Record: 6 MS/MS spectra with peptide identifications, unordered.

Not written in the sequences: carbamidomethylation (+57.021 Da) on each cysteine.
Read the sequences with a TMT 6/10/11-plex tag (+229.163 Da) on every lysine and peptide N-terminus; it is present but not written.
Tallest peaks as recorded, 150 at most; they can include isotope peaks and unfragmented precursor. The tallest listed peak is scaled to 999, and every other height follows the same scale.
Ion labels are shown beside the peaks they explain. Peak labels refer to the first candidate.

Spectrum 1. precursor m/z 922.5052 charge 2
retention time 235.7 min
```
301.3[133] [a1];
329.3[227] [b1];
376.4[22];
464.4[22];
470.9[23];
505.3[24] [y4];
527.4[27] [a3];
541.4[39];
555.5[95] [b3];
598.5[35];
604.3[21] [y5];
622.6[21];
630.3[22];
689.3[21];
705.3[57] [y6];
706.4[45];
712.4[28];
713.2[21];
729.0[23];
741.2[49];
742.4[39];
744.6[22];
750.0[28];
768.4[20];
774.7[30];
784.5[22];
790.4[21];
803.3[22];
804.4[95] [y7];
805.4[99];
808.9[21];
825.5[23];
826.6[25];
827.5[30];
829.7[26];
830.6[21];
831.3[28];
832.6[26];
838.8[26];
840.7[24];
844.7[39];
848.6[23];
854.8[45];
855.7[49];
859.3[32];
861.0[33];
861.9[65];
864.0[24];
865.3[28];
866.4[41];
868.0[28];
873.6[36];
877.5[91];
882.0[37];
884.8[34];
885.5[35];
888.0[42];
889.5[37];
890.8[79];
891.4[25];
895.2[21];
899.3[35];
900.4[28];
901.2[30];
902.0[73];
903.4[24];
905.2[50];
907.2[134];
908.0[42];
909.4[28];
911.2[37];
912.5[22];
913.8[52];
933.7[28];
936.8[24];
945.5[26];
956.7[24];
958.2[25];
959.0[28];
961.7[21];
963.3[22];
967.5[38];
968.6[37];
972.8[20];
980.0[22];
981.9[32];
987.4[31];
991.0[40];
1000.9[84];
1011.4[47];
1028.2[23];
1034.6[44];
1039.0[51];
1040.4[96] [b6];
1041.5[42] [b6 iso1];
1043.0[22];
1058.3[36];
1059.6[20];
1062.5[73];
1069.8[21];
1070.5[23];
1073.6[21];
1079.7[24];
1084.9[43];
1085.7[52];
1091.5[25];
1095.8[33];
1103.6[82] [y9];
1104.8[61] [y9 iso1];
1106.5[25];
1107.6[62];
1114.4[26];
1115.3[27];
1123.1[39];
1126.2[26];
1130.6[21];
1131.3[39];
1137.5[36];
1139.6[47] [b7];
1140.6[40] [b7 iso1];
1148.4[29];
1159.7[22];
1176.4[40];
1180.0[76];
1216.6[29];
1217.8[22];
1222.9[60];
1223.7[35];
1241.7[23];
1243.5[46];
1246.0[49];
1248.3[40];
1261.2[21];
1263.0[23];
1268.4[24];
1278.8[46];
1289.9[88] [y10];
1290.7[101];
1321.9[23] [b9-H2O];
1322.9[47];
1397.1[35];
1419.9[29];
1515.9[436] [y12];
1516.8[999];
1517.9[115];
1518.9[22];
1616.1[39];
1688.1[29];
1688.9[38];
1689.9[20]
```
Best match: VPEWWLVTVGCIR (99%)
Share of listed intensity explained: 22%
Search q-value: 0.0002
Precursor neutral mass: 1842.996 Da

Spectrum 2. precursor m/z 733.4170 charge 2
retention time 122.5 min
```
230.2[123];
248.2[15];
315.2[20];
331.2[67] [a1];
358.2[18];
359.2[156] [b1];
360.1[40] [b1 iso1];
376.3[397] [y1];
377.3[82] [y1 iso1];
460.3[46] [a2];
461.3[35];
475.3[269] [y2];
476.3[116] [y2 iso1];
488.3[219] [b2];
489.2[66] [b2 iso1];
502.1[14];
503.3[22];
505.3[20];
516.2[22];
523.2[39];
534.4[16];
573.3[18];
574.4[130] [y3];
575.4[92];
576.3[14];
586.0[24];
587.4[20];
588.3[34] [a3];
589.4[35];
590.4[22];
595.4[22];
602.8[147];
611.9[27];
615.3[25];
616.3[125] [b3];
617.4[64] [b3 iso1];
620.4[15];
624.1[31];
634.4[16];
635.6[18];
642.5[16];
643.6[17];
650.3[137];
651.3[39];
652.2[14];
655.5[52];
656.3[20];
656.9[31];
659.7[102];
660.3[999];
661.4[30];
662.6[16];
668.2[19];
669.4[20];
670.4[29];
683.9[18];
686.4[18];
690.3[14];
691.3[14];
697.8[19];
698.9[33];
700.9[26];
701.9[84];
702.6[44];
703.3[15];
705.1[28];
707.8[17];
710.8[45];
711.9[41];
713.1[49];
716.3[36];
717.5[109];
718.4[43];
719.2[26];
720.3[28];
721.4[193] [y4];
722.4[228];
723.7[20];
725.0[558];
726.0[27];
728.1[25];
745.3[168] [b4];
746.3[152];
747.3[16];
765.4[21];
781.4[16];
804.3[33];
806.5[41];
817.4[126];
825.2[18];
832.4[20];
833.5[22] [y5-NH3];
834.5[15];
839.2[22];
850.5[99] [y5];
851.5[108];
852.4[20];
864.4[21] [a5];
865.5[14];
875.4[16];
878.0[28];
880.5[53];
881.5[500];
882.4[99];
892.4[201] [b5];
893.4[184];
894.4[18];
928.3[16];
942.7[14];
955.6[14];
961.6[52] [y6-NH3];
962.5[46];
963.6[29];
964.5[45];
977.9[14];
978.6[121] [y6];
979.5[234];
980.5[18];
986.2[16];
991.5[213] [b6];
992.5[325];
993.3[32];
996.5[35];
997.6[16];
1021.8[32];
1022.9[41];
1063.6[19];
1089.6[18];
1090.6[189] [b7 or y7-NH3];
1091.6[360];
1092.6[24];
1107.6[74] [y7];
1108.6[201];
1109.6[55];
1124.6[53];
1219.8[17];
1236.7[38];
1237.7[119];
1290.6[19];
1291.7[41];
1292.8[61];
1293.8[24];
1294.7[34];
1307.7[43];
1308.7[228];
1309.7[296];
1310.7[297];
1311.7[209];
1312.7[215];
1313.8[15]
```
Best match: EEQEFVVK (99%)
Share of listed intensity explained: 26%
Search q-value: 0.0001
Taxon: Rattus norvegicus
Precursor neutral mass: 1464.819 Da

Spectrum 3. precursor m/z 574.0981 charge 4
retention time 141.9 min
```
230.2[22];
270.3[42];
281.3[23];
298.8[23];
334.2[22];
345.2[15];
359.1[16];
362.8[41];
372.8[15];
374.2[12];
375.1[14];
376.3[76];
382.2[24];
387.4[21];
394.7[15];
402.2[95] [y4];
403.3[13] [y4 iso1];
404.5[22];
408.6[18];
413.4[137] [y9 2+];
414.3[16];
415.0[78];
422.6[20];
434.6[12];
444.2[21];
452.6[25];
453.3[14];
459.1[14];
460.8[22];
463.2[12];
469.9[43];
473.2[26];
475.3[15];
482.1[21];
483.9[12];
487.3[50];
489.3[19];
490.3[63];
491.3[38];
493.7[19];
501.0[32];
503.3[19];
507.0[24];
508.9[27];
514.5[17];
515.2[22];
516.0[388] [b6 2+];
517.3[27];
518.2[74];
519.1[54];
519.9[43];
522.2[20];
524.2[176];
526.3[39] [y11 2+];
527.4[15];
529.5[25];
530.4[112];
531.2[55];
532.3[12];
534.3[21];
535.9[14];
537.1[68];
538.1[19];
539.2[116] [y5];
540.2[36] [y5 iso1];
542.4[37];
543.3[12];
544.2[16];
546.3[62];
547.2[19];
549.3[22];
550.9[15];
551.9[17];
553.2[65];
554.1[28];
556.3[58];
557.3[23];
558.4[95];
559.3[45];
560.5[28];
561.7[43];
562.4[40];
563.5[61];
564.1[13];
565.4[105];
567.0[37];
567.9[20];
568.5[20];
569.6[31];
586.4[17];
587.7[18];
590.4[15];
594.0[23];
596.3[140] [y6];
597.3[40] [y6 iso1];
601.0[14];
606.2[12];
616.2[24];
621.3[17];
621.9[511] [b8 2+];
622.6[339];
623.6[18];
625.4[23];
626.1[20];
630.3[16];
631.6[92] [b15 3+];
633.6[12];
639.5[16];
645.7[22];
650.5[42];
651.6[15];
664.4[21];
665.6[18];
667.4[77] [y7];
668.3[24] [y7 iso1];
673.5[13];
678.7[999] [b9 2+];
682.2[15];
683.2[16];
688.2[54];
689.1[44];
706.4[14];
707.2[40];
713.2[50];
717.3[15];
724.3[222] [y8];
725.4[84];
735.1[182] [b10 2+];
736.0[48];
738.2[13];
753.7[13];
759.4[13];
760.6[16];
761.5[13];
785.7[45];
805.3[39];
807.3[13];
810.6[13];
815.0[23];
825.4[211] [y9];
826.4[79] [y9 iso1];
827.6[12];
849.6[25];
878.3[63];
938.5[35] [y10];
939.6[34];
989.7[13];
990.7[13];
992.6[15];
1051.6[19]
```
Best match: KSVAGEIVLITGAGHGIGR (99%)
Share of listed intensity explained: 45%
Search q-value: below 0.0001
Precursor neutral mass: 2292.363 Da

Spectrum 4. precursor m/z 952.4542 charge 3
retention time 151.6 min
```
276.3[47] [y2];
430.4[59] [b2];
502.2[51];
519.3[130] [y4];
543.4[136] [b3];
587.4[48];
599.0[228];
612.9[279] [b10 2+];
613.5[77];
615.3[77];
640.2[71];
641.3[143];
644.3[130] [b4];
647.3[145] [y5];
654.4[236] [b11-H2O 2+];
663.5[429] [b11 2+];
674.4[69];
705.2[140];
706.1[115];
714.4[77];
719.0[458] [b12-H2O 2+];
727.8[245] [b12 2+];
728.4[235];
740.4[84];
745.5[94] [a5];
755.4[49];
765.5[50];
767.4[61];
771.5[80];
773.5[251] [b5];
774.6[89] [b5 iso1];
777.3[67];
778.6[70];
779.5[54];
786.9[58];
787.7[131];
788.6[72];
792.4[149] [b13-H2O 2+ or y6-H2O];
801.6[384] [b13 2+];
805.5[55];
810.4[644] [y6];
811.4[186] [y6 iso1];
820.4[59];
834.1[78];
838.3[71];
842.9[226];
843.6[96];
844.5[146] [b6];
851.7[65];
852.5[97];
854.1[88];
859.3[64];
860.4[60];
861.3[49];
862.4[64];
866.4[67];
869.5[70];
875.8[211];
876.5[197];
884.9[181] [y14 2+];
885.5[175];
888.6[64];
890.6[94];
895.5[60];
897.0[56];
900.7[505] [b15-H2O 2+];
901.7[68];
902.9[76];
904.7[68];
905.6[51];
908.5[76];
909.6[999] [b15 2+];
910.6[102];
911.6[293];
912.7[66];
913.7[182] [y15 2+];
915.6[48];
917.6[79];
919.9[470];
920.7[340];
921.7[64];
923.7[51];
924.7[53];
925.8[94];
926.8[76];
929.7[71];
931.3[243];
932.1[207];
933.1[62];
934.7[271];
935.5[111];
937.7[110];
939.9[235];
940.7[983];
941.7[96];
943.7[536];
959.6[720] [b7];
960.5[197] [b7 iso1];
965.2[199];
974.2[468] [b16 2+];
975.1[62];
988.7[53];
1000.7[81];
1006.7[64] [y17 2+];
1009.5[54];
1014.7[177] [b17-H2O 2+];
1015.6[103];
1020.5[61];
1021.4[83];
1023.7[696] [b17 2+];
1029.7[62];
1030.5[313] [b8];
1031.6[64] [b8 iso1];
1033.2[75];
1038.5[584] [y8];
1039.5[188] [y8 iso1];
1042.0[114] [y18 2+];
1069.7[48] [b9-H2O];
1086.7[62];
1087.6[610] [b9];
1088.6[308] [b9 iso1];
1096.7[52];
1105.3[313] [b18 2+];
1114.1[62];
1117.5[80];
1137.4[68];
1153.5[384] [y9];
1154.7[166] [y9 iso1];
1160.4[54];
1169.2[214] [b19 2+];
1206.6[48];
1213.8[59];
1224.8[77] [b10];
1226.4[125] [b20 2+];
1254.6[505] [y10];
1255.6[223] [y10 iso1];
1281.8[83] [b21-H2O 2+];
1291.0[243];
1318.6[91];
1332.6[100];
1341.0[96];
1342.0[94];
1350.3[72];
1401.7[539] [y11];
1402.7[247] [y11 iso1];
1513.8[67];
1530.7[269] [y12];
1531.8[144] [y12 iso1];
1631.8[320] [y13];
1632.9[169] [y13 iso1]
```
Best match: SLLTEADAGHTEFTDEVYQNETR (99%)
Share of listed intensity explained: 56%
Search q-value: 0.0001
Precursor neutral mass: 2854.341 Da

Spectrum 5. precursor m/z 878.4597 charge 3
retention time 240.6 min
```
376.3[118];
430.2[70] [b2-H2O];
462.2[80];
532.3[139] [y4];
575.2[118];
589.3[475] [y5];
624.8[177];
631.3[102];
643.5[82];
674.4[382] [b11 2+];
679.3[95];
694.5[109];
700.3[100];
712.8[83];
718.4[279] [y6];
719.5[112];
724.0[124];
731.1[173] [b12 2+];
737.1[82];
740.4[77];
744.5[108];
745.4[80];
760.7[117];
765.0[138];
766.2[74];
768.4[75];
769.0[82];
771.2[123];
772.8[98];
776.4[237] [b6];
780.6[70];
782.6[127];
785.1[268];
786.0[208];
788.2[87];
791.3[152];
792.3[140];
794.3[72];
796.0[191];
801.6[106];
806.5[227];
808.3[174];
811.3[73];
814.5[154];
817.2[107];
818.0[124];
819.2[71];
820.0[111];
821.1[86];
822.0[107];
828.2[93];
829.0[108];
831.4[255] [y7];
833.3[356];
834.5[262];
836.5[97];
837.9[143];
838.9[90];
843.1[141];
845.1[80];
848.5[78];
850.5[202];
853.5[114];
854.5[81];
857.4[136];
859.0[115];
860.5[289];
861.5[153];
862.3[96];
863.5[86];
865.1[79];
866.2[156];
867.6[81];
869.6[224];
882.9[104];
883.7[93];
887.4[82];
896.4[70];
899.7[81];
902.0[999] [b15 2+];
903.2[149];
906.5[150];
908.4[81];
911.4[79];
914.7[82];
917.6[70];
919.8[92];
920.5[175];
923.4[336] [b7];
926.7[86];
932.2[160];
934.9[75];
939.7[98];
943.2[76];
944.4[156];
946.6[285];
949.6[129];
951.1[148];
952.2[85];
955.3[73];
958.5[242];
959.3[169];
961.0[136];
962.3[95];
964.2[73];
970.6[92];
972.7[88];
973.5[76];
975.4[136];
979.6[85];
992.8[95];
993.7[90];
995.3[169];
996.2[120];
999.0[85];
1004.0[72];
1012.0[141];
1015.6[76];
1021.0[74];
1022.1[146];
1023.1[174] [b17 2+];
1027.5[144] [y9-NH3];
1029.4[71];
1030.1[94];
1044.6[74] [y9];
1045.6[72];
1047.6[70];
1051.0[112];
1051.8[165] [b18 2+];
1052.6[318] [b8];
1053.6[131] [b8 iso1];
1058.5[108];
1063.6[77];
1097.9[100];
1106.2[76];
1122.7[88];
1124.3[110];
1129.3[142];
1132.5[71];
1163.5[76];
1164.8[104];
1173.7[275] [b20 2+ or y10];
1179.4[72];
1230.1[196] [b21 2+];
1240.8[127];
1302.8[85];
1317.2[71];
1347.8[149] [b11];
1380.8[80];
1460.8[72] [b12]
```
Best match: SMVTAGFEPVVIENVLEGDELR (99%)
Share of listed intensity explained: 25%
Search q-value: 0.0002
Taxon: Rattus norvegicus
Precursor neutral mass: 2632.357 Da

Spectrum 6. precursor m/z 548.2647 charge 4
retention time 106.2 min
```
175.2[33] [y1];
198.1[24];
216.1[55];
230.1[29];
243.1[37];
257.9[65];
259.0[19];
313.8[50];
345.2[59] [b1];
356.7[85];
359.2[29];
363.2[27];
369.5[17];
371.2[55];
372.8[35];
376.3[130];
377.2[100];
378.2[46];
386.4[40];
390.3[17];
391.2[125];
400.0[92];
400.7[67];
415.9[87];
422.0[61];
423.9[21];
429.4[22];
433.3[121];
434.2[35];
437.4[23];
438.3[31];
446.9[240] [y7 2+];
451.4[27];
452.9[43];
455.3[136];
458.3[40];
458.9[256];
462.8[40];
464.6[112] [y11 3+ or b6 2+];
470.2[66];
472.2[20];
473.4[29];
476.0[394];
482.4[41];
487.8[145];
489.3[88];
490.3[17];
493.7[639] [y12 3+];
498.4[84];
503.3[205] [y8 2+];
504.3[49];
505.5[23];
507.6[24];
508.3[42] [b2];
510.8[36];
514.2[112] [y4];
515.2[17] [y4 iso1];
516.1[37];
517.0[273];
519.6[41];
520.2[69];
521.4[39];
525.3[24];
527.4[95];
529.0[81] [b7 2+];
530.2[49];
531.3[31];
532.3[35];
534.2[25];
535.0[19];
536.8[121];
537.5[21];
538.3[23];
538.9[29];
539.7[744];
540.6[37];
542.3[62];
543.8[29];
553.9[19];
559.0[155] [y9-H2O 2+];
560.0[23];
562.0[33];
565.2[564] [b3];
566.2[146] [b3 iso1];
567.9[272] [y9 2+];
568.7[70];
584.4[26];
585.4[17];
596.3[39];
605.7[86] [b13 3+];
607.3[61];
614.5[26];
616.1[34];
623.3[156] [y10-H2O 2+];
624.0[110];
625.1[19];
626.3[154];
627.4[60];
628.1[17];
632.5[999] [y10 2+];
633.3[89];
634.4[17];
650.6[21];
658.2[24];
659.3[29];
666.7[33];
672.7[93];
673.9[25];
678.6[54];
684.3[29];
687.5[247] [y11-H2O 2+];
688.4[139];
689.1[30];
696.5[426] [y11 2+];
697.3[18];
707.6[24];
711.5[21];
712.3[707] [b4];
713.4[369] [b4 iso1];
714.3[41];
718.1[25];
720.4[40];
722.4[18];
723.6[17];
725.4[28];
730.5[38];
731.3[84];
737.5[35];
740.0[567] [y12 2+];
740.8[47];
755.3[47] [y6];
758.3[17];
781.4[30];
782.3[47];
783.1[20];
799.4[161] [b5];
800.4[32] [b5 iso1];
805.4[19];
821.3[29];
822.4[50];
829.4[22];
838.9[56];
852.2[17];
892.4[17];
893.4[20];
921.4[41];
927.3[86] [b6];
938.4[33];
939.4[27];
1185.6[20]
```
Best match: DYGFSQEEIHQLHSDR (99%)
Share of listed intensity explained: 48%
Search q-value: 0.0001
Taxon: Rattus norvegicus
Precursor neutral mass: 2189.030 Da

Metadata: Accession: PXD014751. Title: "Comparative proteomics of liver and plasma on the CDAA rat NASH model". Sample: Rattus norvegicus. Recorded for this sample: strain: Han Wistar (RjHan:WI); time: 12 weeks on diet; diet: CDAA and CSAA animals mixed in one TMT plex. Peptides were generated by digestion with trypsin. Spectra were acquired by CID fragmentation; the instrument was Orbitrap Fusion Lumos. The fragment scans are low resolution (about ±0.5 m/z).